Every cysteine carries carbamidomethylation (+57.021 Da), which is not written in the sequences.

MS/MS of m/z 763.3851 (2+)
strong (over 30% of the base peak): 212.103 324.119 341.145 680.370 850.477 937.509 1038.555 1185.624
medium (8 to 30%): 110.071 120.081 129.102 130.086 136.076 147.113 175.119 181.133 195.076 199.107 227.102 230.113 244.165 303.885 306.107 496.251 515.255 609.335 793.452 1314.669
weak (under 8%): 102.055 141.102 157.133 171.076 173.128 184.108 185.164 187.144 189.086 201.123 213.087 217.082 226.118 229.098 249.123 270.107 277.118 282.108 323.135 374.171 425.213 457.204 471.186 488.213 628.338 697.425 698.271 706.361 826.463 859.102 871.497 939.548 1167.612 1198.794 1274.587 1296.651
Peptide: NPEFTSGLAIASYR (almost certain, 99%)
Modified residues: none
Chemical formula: C68H104N18O22
Mass error: -1.1 ppm
Matched intensity: 75%
Cleavages seen: 12 of 13
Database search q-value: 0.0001
Protein: Interferon-induced protein with tetratricopeptide repeats 2 (IFIT2, P09913)
Position in protein: 171-184
Taxon: Homo sapiens
Observed mass: 1524.756 Da
Fragment annotation: 1038.555 y10; 1185.624 y11; 937.509 y9; 850.477 y8; 212.103 b2; 341.145 b3; 324.119 b3-NH3; 680.370 y6; 120.081 imm F; 1314.669 y12; 136.076 imm Y; 195.076 b2-NH3; 496.251 y4; 227.102 int PE; 175.119 y1; 609.335 y5; 793.452 y7; 199.107 int PE-CO; 1296.651 y12-H2O; 425.213 y3; 323.135 b3-H2O; 471.186 b4-NH3; 374.171 int PEF; 184.108 a2; 277.118 int EF; 102.055 imm E; 1167.612 y11-H2O; 249.123 int FT; 706.361 y13++; 488.213 b4; 171.076 int TS-H2O; 189.086 int TS

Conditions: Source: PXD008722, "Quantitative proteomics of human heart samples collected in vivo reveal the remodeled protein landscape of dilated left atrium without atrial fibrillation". Species: Homo sapiens. Digestion: trypsin. Instrument = Q Exactive; fragmentation = HCD.